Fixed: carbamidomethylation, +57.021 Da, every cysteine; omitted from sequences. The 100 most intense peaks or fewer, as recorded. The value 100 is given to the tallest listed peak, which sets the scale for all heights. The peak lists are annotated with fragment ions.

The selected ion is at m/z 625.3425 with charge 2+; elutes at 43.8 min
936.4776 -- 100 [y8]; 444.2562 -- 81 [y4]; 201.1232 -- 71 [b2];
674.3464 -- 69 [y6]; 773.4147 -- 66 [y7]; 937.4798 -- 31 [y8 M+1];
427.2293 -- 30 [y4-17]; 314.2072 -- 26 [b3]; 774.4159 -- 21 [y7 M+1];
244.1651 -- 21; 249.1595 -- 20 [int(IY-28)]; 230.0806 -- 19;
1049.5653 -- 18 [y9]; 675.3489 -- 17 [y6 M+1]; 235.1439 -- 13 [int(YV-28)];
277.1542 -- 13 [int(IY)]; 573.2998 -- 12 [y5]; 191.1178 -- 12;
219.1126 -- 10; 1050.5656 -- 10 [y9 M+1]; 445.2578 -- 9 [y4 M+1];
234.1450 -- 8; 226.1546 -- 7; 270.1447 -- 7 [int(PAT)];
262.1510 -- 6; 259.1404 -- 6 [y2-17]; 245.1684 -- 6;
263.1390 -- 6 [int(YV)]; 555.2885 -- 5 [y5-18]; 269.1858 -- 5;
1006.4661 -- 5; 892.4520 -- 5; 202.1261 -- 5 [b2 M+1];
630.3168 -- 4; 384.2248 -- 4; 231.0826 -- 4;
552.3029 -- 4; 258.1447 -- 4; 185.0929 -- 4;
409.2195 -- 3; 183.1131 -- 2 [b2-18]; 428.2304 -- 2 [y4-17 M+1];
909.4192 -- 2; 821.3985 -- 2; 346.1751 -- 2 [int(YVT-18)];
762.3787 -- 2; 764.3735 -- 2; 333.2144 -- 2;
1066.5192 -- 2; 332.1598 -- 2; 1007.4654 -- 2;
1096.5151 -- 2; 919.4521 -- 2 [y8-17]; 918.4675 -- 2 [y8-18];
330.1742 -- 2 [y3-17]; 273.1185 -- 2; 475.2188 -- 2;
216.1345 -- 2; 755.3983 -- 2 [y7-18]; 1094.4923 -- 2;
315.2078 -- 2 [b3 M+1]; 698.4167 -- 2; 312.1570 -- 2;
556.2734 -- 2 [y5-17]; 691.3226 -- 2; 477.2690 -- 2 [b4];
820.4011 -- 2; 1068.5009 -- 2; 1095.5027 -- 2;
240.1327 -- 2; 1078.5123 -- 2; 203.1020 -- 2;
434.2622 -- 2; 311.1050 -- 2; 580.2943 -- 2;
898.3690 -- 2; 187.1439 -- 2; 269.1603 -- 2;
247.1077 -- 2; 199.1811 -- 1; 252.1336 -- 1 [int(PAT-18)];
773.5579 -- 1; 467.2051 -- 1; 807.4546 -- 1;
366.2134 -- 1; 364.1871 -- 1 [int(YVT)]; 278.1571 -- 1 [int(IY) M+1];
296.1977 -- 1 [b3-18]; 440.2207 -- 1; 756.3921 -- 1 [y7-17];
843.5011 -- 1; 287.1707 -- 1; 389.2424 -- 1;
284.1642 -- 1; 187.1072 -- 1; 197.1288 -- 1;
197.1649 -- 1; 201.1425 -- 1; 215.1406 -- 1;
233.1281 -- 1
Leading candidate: SLIYVTEPATR (very high, 99%)
Modified residues: none | Monoisotopic mass: 1248.6714 Da | Precursor mass error: -0.8 ppm | Share of listed intensity explained: 76% | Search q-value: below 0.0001 | Protein match: ABC transporter (LMXM_25_0530, E9AXD0) | Species: Leishmania mexicana | Stretches of unproven order: S1-L2, P8-R11

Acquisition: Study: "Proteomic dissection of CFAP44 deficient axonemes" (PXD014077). Source organism: Leishmania mexicana MHOM/GT/2001/U1103. The study asks how loss of the axonemal protein CFAP44 changes the protein composition of the Leishmania mexicana flagellar axoneme. Flagellar skeletons were purified from CFAP44 knockout promastigotes and the parental Cas9 T7 line and compared by label-free quantitative proteomics. Experimental condition: strain: MHOM/GT/2001/U1103 Cas9 T7; material: flagellar skeletons (axonemes) of promastigotes; genotype: parental (Cas9 T7); extract: detergent- and salt-insoluble flagellar skeleton fraction. Enzymatic digestion was performed using trypsin. Fragmentation: HCD; instrument: Q Exactive.